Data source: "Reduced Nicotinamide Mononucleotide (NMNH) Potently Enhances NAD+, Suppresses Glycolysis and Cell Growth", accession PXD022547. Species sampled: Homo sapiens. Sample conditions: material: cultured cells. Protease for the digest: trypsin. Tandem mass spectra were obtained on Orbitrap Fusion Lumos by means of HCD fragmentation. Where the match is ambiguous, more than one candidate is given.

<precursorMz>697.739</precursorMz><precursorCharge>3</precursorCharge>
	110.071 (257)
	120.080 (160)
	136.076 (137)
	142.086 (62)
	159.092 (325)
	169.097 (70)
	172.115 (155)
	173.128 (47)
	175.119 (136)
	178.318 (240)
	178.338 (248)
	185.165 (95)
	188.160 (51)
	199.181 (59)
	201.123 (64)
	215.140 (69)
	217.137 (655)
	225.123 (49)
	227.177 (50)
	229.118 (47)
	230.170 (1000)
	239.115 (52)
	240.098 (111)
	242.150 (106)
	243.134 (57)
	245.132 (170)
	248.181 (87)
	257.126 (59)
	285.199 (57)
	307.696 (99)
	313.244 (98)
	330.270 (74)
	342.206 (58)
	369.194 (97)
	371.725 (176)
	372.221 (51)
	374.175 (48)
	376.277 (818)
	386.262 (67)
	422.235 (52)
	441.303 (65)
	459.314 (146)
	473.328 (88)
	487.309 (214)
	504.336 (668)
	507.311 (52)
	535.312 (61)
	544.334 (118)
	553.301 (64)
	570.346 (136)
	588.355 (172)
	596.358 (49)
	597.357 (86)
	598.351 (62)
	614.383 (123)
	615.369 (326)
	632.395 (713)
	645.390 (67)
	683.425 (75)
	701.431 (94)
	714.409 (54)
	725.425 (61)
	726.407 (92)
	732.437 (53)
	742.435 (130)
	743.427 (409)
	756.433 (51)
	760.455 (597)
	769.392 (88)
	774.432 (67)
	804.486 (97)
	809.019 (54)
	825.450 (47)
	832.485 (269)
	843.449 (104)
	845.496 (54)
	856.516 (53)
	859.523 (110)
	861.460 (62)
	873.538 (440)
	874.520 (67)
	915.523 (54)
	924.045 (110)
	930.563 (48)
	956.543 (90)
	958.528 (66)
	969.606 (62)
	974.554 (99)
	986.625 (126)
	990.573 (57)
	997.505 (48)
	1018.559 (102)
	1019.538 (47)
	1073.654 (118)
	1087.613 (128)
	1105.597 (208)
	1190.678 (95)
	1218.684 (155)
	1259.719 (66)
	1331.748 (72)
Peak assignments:
m/z 230.170: tag ion
m/z 376.277: y1
m/z 632.395: y3
m/z 504.336: y2
m/z 217.137: a2
m/z 760.455: y4
m/z 873.538: y5
m/z 743.427: y4-17
m/z 615.369: y3-17
m/z 159.092: Imm-W
m/z 832.485: b5
m/z 487.309: y2-17
m/z 1105.597: b7
m/z 588.355: internal ETK(+229.16)
m/z 245.132: b2
m/z 1218.684: b8
m/z 459.314: internal TK(+229.16)
m/z 570.346: internal ETK(+229.16)-18
m/z 986.625: y6
m/z 614.383: y3-18
m/z 1073.654: y7
m/z 859.523: y10(2+)
m/z 924.045: y11(2+)
m/z 242.150: internal LQ
m/z 1018.559: b6
m/z 804.486: a5
m/z 1190.678: a8
m/z 215.140: internal LE-28
m/z 774.432: internal ETK(+229.16)W
m/z 645.390: internal TK(+229.16)W
m/z 441.303: internal TK(+229.16)-18
m/z 553.301: b7(2+)
m/z 201.123: internal SL
m/z 257.126: internal QQ
m/z 199.181: internal LL-28
m/z 243.134: internal LE
m/z 990.573: a6
m/z 915.523: y11-17(2+)
m/z 856.516: y5-17
m/z 372.221: y4-17(2+)
m/z 227.177: internal LL
m/z 225.123: internal LE-18
m/z 374.175: b3
m/z 173.128: internal SL-28
Top candidate: MLETK(+229.16)WSLLQQQK(+229.16) (99%)
Mods: a TMT 6/10/11-plex tag on K5 and a TMT 6/10/11-plex tag on K13
Molecular formula: C89[13C]8H161N21[15N]2O25S
Theoretical neutral mass: 2090.1964 Da
Cleavages seen: 10 of 12
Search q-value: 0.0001
Precursor neutral mass: 2090.195 Da
Stretches of unproven order: M1-L2, T4-K5